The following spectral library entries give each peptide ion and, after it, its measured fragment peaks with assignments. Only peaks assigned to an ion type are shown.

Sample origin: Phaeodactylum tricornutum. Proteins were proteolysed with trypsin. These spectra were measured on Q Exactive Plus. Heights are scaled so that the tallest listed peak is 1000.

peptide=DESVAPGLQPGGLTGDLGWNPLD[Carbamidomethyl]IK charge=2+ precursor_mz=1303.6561
• 242.1472 <57> int LQ
• 245.0752 <70> b2
• 260.1969 <59> y2
• 268.1645 <235> int VAP
• 299.1717 <66> int GLQ
• 314.0964 <207> b3-H2O
• 332.1062 <127> b3
• 383.1923 <230> int PLD[Carbamidomethyl]
• 396.2227 <833> int PGLQ
• 413.1616 <235> b4-H2O
• 432.2462 <140> y3
• 484.1978 <69> b5-H2O
• 642.3821 <463> y5
• 756.4320 <254> y6
• 769.3711 <65> b8
• 855.4410 <71> y16(2+)
• 879.4141 <57> b9-H2O
• 942.4984 <126> y7
• 999.5211 <127> y8
• 1051.5039 <52> b11
• 1053.0551 <303> y20(2+)
• 1112.5946 <262> y9
• 1227.6394 <62> y10
• 1284.6598 <131> y11
• 1385.7067 <127> y12
• 1555.7842 <49> y14
• 1612.8030 <57> y15
• 1692.8556 <52> y16-NH3
• 1709.8871 <1000> y16
• 1820.8964 <121> y17-NH3
• 2105.0850 <208> y20
Assignment confidence: probable, 90%

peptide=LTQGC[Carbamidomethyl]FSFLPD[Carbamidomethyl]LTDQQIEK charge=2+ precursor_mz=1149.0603
• 258.1441 <42> y2-H2O
• 270.1074 <18> int PD[Carbamidomethyl]
• 287.1342 <44> int TQG
• 325.1856 <59> b3-H2O
• 346.1178 <44> int QGC[Carbamidomethyl]
• 365.1252 <22> int GC[Carbamidomethyl]F
• 383.1897 <18> b4-NH3
• 389.2372 <20> y3
• 400.2167 <21> b4
• 517.2960 <47> y4
• 560.2422 <45> b5
• 599.2637 <48> int PD[Carbamidomethyl]LTD
• 628.3307 <25> y5-NH3
• 645.3533 <115> y5
• 760.3840 <72> y6
• 861.4294 <107> y7
• 923.4070 <79> b8-H2O
• 941.4130 <25> b8
• 974.5095 <53> y8
• 1036.4884 <49> b9-H2O
• 1054.4962 <19> b9
• 1146.5608 <42> y9
• 1225.6095 <24> y10-H2O
• 1226.5913 <41> y10-NH3
• 1243.6138 <1000> y10
• 1356.6968 <207> y11
• 1503.7690 <88> y12
• 1590.8033 <137> y13
• 1737.8616 <83> y14
• 1954.9094 <38> y16
• 1955.9198 <61> y16 M+1
Assignment confidence: probable, 90%